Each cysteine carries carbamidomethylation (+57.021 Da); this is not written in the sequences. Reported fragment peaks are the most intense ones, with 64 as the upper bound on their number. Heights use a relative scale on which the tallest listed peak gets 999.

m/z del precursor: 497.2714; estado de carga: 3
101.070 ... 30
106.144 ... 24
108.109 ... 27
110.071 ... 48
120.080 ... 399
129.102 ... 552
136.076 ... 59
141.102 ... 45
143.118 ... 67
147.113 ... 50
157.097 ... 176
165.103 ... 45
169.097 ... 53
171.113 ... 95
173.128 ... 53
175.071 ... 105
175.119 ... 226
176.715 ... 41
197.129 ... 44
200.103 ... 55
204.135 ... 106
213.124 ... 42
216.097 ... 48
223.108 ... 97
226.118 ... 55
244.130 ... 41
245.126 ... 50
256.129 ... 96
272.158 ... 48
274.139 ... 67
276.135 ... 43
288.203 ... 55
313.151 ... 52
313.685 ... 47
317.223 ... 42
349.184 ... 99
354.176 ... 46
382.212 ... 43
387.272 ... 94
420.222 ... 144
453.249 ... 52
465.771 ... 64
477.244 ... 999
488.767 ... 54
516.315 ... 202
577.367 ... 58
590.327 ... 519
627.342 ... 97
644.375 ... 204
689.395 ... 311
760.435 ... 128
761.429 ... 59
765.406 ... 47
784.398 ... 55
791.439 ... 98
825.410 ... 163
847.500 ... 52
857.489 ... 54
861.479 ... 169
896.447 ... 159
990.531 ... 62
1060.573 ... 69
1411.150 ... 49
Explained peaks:
| m/z | ion |
|---|---|
| 101.070 | immonium Q |
| 129.102 | a2 |
| 143.118 | int. VA-CO |
| 157.097 | b2 |
| 171.113 | int. VA |
| 175.071 | int. SS |
| 175.119 | y1 |
| 200.103 | int. AQ |
| 216.097 | int. GAS |
| 226.118 | b3-H2O |
| 244.130 | b3 |
| 245.126 | y2-NH3 |
| 256.129 | int. VSS-H2O |
| 274.139 | int. VSS |
| 313.151 | b4-H2O |
| 349.184 | y3 |
| 420.222 | y4 |
| 477.244 | y5 |
| 590.327 | y6 |
| 689.395 | y7 |
| 760.435 | y8 |
| 861.479 | y9 |
| 1060.573 | y11 |
Likeliest peptide: GVSSVAQTAVLGASSR (confidence 0.99)
Modifications: none; Chemical formula: C61H108N20O23; Theoretical neutral mass: 1488.7896 Da; Cleavages seen: 11 of 15; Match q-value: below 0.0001; Source protein: NLI interacting factor family phosphatase (TGME49_202550, S8F348); Organism: Toxoplasma gondii

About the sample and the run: Sample from Toxoplasma gondii ME49. Conditions of this sample: strain: ME49; extract: in-gel tryptic digest. Cleaved with trypsin. Measured on Orbitrap Eclipse.